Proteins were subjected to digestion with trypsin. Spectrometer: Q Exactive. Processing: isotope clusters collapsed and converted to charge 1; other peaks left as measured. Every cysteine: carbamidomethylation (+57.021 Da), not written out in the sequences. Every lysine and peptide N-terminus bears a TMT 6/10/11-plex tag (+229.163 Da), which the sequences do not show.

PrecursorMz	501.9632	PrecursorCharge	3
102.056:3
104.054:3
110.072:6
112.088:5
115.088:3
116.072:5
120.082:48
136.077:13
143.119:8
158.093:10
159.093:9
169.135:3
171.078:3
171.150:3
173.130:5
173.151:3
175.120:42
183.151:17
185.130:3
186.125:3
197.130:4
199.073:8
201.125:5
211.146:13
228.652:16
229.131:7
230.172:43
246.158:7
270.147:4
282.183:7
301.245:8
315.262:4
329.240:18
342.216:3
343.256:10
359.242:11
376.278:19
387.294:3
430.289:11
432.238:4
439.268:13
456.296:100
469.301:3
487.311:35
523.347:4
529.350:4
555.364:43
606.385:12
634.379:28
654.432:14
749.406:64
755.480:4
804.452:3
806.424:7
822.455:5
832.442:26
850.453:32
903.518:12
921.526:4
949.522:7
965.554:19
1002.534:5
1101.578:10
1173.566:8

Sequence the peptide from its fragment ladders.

The precursor appears at m/z 501.9632 with charge 3+; its neutral mass is 1502.868 Da.

y ladder from the C-terminus, baseline water + proton = 19.018:
y1 175.120: +156.102 = R
y2 246.158: +71.038 = A
y3 359.242: +113.084 = L/I
y4 456.296: +97.054 = P
y5 555.364: +99.068 = V
y6 654.432: +99.068 = V
y7 755.480: +101.048 = T
Delta (MH+ - last y): 748.40 = a gap of unknown composition

b ions in order from the N-terminus, measured from a proton (1.007):
b1 329.240: +328.233 = V with the terminal +229.16
b2 430.289: +101.049 = T
b3 487.311: +57.022 = G
b4 634.379: +147.068 = F
b5 749.406: +115.027 = D
b6 850.453: +101.047 = T
b7 949.522: +99.069 = V

The matching sequence is VTGFDTVVPLAR, which has a calculated mass of 1502.866 Da. The masses do not tell L from I, so that choice is not read from the ladders.

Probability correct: 99%
What each peak is: 175.120 (y(1)) | 246.158 (y(2)) | 359.242 (y(3)) | 456.296 (y(4)) | 228.652 (y(4)(2+)) | 555.364 (y(5)) | 654.432 (y(6)) | 755.480 (y(7)) | 329.240 (b(1)) | 430.289 (b(2)) | 487.311 (b(3)) | 634.379 (b(4)) | 749.406 (b(5)) | 850.453 (b(6)) | 949.522 (b(7)) | 158.093 (y(1)-17) | 229.131 (y(2)-17) | 342.216 (y(3)-17) | 439.268 (y(4)-17) | 469.301 (b(3)-18) | 832.442 (b(6)-18) | 301.245 (a(1)) | 606.385 (a(4)) | 822.455 (a(6)) | 921.526 (a(7)) | 169.135 (internal VP-28) | 173.130 (internal TV-28) | 183.151 (internal PL-28) | 185.130 (internal LA) | 197.130 (internal VP) | 201.125 (internal TV) | 211.146 (internal PL) | 282.183 (internal PLA) | 112.088 (imm. R-17) | 120.082 (imm. F) | 230.172 (intact tag)